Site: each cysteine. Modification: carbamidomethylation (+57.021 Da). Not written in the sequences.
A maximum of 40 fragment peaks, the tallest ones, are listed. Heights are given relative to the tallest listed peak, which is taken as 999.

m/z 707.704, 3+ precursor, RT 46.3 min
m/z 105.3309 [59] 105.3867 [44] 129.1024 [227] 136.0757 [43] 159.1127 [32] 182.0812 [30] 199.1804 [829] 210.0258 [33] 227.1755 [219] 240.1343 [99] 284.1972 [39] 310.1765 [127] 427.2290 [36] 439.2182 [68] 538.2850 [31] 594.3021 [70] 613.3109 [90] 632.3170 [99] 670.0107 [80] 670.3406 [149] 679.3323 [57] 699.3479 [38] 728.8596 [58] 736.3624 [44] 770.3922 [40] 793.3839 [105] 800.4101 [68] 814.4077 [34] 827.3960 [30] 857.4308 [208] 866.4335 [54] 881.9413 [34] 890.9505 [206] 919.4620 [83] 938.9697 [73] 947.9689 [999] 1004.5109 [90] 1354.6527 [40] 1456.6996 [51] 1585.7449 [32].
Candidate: IIGGPGSGKGTQCEKLVEKY - 99%
Chemical formula: C92H153N25O30S
Calculated monoisotopic mass: 2120.0936 Da
Share of listed intensity explained: 72%
Protein: Adenylate kinase isoenzyme 5 (AK5, Q9Y6K8)
Protein positions: 381-400
Organism: Homo sapiens
Fragment ions: {"136.0757": "imm Y", "182.0812": "y1", "199.1804": "a2", "227.1755": "b2", "284.1972": "b3", "310.1765": "y2", "427.2290": "internal-PGSGK", "439.2182": "y3", "538.2850": "y4", "613.3109": "y17 3+", "632.3170": "y18 3+", "670.0107": "y19 3+", "670.3406": "y19 3+ M+1", "770.3922": "y13 2+", "881.9413": "y16-H2O 2+", "890.9505": "y16 2+", "919.4620": "y17 2+", "938.9697": "y18-H2O 2+", "947.9689": "y18 2+", "1004.5109": "y19 2+", "1354.6527": "y11"}

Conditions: The sample was sourced from Homo sapiens. Recorded for this sample: material: prefrontal cortex, sarkosyl-insoluble filament extract; clinical group: FTLD-TDP type C; extract: sarkosyl-insoluble, chymotrypsin digest; fraction: 4. Cleaved with chymotrypsin. Mass spectrometer Q Exactive Plus, fragmentation HCD.